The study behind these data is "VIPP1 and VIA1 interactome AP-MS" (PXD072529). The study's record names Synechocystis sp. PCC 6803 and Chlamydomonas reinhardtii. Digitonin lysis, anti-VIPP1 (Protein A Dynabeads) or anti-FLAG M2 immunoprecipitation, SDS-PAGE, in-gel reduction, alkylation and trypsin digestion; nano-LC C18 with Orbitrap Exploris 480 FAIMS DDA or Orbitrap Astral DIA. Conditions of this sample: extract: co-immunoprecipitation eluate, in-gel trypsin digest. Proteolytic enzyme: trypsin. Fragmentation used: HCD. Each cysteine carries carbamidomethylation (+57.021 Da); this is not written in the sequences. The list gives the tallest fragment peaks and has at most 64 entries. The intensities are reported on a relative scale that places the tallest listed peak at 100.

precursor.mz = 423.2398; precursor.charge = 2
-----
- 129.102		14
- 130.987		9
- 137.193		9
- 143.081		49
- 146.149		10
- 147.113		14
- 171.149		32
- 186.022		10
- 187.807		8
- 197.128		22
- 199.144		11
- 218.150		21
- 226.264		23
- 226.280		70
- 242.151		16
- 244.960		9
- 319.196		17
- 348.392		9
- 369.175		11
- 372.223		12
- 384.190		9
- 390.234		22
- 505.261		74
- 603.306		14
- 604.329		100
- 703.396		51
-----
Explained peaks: y1 147.113; y2 218.150; y3 319.196; y4 390.234; y5 505.261; y6 604.329; y7 703.396; b2 143.081; b3 242.151; y1-H2O 129.102; y4-H2O 372.223; VV-CO internal 171.149; VV internal 199.144
Possible sequences:
* AAVVDATAK: 99%
Theoretical neutral mass: 844.4654 Da
Mass error: -0.5 ppm
Backbone bonds with an ion: 7 of 8
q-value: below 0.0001
Protein: Pherophorin domain-containing protein (CHLRE_07g330750v5, A0A2K3DJV6)
Protein's organism: Chlamydomonas reinhardtii